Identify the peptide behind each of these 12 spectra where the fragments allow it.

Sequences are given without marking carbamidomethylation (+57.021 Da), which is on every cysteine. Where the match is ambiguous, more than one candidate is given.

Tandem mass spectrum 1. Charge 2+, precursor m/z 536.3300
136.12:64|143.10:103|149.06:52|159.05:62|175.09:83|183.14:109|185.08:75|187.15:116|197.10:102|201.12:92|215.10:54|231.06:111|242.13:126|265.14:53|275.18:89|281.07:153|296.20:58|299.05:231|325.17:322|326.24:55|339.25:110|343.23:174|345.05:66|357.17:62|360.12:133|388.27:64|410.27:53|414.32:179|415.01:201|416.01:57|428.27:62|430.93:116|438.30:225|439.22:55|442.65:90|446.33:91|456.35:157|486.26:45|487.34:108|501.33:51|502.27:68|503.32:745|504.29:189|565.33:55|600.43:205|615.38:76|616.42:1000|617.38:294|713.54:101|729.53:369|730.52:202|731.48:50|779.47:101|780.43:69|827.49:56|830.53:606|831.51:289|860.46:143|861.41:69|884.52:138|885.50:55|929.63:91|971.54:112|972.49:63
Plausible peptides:
#1 AAVTIIGTVAR: near certain
Elemental formula: C47H86N14O14
Mass error: +0.6 ppm
Neutral mass: 1070.645 Da
Identified fragments: y(1) +R at 175.09, y(4) +TVA at 446.33, y(5) +G at 503.32, y(6) +I at 616.42, y(7) +I at 729.53, y(8) +T at 830.53, y(9) +V at 929.63, b(2) +AA at 143.10, b(3) +V at 242.13, b(4) +T at 343.23, b(5) +I at 456.35, y(5)-NH3 at 486.26, b(4)-H2O at 325.17, b(5)-H2O at 438.30, b(5)-H2O isotope at 439.22, y(5) isotope at 504.29, y(6) isotope at 617.38, y(7) isotope at 730.52, y(8) isotope at 831.51

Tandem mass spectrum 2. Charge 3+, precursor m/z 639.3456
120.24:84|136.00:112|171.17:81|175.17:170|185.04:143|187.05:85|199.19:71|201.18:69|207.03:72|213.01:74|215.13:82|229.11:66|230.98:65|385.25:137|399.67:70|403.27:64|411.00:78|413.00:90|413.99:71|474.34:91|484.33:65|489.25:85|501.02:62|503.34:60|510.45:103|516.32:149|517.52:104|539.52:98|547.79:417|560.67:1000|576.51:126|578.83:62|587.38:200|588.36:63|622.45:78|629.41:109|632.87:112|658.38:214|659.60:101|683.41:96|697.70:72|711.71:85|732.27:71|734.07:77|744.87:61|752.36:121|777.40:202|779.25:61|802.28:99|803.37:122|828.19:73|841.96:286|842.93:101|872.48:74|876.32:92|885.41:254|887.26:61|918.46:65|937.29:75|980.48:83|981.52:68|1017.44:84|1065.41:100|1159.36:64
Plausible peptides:
#1 LTTLSAALASN(+0.98)DVAAMPIR: long shot
#2 LTTLSAALASNDVAAMPIR with an M+1 precursor: long shot
A deamidated peptide is hard to tell from a heavier isotope of the unmodified one.
Neutral mass: 1915.015 Da
Identified fragments under the best match: y(1) +R at 175.17, y(3) +PI at 385.25, y(8) at 872.48, y(15)²⁺ at 744.87, b(2) +LT at 215.13, b(9)-H2O²⁺ at 413.00, y(4) or b(5) at 516.32, y(5) or b(6) at 587.38, y(6) or b(7) at 658.38

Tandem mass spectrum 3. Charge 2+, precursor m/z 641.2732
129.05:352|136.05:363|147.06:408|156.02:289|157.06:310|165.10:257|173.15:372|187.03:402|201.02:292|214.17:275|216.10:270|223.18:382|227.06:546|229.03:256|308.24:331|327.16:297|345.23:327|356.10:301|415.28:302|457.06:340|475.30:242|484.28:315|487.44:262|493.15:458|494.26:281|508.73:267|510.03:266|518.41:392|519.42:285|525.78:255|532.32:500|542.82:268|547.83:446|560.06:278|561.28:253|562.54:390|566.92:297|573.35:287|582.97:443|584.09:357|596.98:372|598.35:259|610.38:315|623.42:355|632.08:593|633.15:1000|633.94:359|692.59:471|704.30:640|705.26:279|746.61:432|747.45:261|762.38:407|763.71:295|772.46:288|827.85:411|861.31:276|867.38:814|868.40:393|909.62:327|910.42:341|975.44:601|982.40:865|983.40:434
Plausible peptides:
#1 ADIDYANYEAH: near certain
Elemental formula: C56H76N14O21
Mass error: +0.7 ppm
Neutral mass: 1280.532 Da
Identified fragments: y(1) +H at 156.02, y(2) +A at 227.06, y(3) +E at 356.10, y(5) +NY at 633.15, y(6) +A at 704.30, y(7) +Y at 867.38, y(8) +D at 982.40, b(2) +AD at 187.03, b(4) +ID at 415.28, precursor-H2O²⁺ at 632.08, imm. Y at 136.05, y(6) isotope at 705.26, y(7) isotope at 868.40, y(8) isotope at 983.40

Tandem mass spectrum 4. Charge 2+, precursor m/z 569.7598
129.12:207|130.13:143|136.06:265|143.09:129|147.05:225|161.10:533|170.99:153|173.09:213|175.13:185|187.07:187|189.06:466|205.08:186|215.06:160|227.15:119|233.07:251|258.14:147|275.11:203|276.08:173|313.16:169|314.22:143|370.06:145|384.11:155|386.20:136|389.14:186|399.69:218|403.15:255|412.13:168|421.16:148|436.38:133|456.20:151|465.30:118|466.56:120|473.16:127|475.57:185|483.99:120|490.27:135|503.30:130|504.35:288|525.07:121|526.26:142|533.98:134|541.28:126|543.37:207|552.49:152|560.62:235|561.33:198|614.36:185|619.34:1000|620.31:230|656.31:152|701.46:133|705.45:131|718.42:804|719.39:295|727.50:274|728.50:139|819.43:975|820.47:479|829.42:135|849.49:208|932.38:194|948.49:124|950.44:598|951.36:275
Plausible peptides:
#1 GMMTVN(+0.98)DIEK: near certain
Elemental formula: C46H79N11O18S2
Mass error: +0.4 ppm
Neutral mass: 1137.505 Da
Identified fragments: y(1) +K at 147.05, y(3) +IE at 389.14, y(4) +D at 504.35, y(5) +N(+0.98) at 619.34, y(6) +V at 718.42, y(7) +T at 819.43, y(8) +M at 950.44, y(9)²⁺ +M at 541.28, b(2) +GM at 189.06, b(4) +MT at 421.16, y(1)-H2O at 129.12, y(2)-H2O at 258.14, b(2)-H2O at 170.99, b(4)-H2O at 403.15, a(2) at 161.10, y(5) isotope at 620.31, y(6) isotope at 719.39, y(7) isotope at 820.47, y(8) isotope at 951.36

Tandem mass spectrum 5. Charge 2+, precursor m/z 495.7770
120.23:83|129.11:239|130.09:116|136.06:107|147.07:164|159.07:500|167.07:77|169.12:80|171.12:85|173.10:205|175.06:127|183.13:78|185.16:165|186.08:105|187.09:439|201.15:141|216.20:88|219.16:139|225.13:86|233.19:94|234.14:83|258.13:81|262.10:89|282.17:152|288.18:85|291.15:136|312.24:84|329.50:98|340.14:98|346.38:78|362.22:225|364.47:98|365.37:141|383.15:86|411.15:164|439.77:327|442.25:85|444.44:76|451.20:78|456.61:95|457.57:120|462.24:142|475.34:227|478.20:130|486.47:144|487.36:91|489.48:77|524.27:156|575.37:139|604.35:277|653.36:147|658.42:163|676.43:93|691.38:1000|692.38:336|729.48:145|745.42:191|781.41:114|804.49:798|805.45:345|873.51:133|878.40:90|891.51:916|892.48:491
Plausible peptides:
#1 VSLSE(+14.02)VAGSK: likely
Neutral mass: 989.539 Da
Identified fragments: y(1) +K at 147.07, y(2) +S at 234.14, y(3) +G at 291.15, y(4) +A at 362.22, y(6) +E(+14.02)V at 604.35, y(7) +S at 691.38, y(7)²⁺ at 346.38, y(8) +L at 804.49, y(9) +S at 891.51, b(2) +VS at 187.09, y(1)-H2O at 129.11, y(5)-NH3 at 444.44, y(9)-H2O at 873.51, b(2)-H2O at 169.12, b(3)-H2O at 282.17, a(2) at 159.07, a(8) at 729.48, y(7) isotope at 692.38, y(8) isotope at 805.45, y(9) isotope at 892.48

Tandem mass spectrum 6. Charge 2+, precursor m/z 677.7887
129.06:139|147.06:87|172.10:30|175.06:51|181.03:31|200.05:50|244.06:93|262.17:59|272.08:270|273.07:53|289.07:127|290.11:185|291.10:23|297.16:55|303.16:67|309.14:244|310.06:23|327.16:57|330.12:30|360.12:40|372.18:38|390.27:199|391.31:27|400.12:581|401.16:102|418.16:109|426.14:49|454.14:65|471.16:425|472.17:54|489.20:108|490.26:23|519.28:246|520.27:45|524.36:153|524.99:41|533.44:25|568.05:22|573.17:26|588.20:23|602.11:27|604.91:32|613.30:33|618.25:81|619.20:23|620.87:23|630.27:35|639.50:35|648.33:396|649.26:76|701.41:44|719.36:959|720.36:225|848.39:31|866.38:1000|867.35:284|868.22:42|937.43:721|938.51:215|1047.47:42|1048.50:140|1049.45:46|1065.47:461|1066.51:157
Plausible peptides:
#1 Q(+0.98)CQAFAEESGAR: near certain
Elemental formula: C54H83N17O22S
Mass error: +0.7 ppm
Neutral mass: 1353.563 Da
Identified fragments: y(1) +R at 175.06, y(3) +GA at 303.16, y(4) +S at 390.27, y(5) +E at 519.28, y(6) +E at 648.33, y(7) +A at 719.36, y(8) +F at 866.38, y(9) +A at 937.43, y(10) +Q at 1065.47, y(10)²⁺ at 533.44, y(11)²⁺ +C at 613.30, b(2) +Q(+0.98)C at 290.11, b(3) +Q at 418.16, b(4) +A at 489.20, y(4)-H2O at 372.18, y(6)-H2O at 630.27, y(7)-H2O at 701.41, y(8)-H2O at 848.39, y(10)-H2O at 1047.47, y(10)-NH3 at 1048.50, y(10)-H2O²⁺ at 524.36, b(2)-H2O at 272.08, b(3)-H2O at 400.12, b(4)-H2O at 471.16, b(5)-H2O at 618.25, a(2) at 262.17, y(4) isotope at 391.31, b(4) isotope at 490.26, y(5) isotope at 520.27, y(6) isotope at 649.26, y(7) isotope at 720.36, y(8) isotope at 867.35, y(9) isotope at 938.51, y(10)-NH3 isotope at 1049.45, y(10) isotope at 1066.51

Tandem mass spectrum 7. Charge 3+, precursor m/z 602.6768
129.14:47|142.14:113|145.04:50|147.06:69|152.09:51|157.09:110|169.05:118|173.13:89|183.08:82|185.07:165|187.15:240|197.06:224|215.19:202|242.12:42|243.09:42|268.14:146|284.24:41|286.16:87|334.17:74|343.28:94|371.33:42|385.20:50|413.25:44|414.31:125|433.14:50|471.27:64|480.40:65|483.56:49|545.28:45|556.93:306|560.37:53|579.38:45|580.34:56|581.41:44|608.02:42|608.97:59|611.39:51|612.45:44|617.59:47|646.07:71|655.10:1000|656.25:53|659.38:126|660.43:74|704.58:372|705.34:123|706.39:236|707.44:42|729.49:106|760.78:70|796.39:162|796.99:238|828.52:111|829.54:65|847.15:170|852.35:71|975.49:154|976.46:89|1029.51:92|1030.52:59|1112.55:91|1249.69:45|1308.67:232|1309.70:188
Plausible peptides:
#1 LTAIVPVHFVGED(+14.02)APVK: toss-up
#2 LTAIVPVHFVGE(+14.02)DAPVK: long shot
The doubt is over which residue is modified.
Neutral mass: 1805.009 Da
Identified fragments under the best match: y(1) +K at 147.06, y(3) +PV at 343.28, y(4) +A at 414.31, y(7) +GED(+14.02) at 729.49, y(8) +V at 828.52, y(9) +F at 975.49, y(10) +H at 1112.55, y(10)²⁺ at 556.93, y(12) +PV at 1308.67, y(12)²⁺ at 655.10, y(13)²⁺ +V at 704.58, y(15)²⁺ +AI at 796.39, y(16)²⁺ +T at 847.15, b(2) +LT at 215.19, b(3) +A at 286.16, y(1)-H2O at 129.14, y(12)-H2O²⁺ at 646.07, b(3)-H2O at 268.14, b(5)-H2O at 480.40, a(2) at 187.15, a(4) at 371.33, y(8) isotope at 829.54, y(9) isotope at 976.46, y(12) isotope at 1309.70

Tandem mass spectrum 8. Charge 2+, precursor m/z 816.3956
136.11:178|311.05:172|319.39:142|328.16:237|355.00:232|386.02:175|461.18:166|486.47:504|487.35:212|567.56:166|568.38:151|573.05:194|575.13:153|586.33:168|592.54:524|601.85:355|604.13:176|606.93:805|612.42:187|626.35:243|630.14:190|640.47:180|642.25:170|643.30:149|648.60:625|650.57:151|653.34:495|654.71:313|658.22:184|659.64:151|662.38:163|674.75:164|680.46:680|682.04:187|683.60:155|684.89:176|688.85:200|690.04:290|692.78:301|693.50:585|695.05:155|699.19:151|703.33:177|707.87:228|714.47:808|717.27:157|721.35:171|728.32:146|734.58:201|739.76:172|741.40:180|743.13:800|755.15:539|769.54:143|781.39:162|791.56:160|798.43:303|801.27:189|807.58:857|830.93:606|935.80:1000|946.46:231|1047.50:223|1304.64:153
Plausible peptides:
#1 QAQQETN(+0.98)EQIAATAK: toss-up
#2 QAQQETNEQ(+0.98)IAATAK: long shot
The doubt is over which residue is modified.
Neutral mass: 1630.777 Da
Identified fragments under the best match: y(3) +TAK at 319.39, y(5) +AA at 461.18, y(9) at 946.46, y(10) +T at 1047.50, y(12) +QE at 1304.64, b(3) +QAQ at 328.16, b(7) at 801.27, b(3)-NH3 at 311.05, a(6) at 658.22, precursor-H2O²⁺ at 807.58

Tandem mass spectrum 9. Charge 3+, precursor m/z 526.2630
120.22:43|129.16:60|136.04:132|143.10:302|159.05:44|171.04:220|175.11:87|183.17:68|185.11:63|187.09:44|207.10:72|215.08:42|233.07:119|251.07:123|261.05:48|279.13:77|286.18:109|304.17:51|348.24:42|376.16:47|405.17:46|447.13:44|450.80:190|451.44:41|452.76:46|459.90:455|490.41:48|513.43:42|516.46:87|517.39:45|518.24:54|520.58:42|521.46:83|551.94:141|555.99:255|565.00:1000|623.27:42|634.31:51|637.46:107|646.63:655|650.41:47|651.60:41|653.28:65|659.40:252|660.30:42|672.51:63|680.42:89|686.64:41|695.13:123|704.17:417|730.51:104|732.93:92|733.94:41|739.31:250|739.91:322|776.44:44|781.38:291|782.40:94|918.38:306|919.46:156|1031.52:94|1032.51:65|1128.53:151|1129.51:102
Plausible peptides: unidentified
Neutral mass: 1575.767 Da

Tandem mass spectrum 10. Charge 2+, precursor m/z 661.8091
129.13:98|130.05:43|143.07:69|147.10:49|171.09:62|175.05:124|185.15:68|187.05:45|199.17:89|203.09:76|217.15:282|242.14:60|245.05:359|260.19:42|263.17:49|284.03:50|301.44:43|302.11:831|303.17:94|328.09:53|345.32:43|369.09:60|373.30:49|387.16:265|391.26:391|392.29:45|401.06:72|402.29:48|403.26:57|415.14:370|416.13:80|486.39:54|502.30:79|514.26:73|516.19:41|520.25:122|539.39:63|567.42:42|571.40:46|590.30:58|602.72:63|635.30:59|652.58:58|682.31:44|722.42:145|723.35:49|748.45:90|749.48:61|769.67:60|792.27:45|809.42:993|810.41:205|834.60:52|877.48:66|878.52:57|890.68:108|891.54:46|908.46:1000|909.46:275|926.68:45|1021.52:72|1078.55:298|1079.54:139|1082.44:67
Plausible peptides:
#1 DEGLVSSN(+0.98)EPFK: near certain
Elemental formula: C57H87N13O23
Mass error: -0.1 ppm
Neutral mass: 1321.604 Da
Identified fragments: y(1) +K at 147.10, y(3) +PF at 391.26, y(4) +E at 520.25, y(5) +N(+0.98) at 635.30, y(6) +S at 722.42, y(7) +S at 809.42, y(8) +V at 908.46, y(9) +L at 1021.52, y(10) +G at 1078.55, b(2) +DE at 245.05, b(3) +G at 302.11, b(4) +L at 415.14, b(5) +V at 514.26, y(1)-H2O at 129.13, y(3)-H2O at 373.30, y(7)-NH3 at 792.27, b(3)-H2O at 284.03, a(2) at 217.15, a(4) at 387.16, y(3) isotope at 392.29, b(4) isotope at 416.13, y(6) isotope at 723.35, y(7) isotope at 810.41, y(8) isotope at 909.46, y(10) isotope at 1079.54

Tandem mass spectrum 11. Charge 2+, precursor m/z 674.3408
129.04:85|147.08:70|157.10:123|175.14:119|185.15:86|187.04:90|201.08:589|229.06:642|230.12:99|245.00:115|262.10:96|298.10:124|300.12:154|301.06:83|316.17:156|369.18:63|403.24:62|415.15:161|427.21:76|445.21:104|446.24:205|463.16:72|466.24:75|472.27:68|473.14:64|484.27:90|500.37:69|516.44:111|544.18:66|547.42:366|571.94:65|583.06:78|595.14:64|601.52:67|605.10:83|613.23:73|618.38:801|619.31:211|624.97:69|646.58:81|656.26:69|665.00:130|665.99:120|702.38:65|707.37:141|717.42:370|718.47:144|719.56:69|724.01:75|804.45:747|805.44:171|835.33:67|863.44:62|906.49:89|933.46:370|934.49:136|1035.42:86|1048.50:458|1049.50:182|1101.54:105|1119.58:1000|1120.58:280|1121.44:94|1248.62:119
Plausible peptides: none found
Neutral mass: 1346.667 Da

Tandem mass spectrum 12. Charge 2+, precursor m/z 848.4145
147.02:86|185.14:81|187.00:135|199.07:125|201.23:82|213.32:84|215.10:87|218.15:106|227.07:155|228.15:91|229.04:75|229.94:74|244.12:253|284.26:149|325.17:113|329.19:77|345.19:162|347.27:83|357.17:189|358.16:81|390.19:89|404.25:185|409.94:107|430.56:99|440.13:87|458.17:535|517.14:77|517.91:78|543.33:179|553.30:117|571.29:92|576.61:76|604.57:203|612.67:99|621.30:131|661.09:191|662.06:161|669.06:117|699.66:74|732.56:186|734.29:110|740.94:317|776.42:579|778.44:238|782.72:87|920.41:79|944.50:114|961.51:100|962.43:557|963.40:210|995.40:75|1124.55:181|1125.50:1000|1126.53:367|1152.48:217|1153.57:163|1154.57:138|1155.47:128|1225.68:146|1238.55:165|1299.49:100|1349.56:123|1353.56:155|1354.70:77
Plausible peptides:
#1 LTQDIYWN(+0.98)GSIGEAK: very likely
Elemental formula: C76H114N18O26
Mass error: -0.4 ppm
Neutral mass: 1694.814 Da
Identified fragments: y(1) +K at 147.02, y(2) +A at 218.15, y(3) +E at 347.27, y(4) +G at 404.25, y(5) +I at 517.14, y(8) +N(+0.98)GS at 776.42, y(9) +W at 962.43, y(10) +Y at 1125.50, y(11) +I at 1238.55, y(12) +D at 1353.56, b(2) +LT at 215.10, b(4) +QD at 458.17, b(5) +I at 571.29, b(6) +Y at 734.29, b(7) +W at 920.41, b(12) at 1349.56, y(3)-H2O at 329.19, b(3)-H2O at 325.17, b(4)-H2O at 440.13, b(5)-H2O at 553.30, a(5) at 543.33, y(9) isotope at 963.40, y(10) isotope at 1126.53, y(12) isotope at 1354.70

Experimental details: The proteins underwent trypsin digestion. Instrument: Orbitrap Fusion (fragmentation by HCD). Fragment tolerance: 0.5 m/z.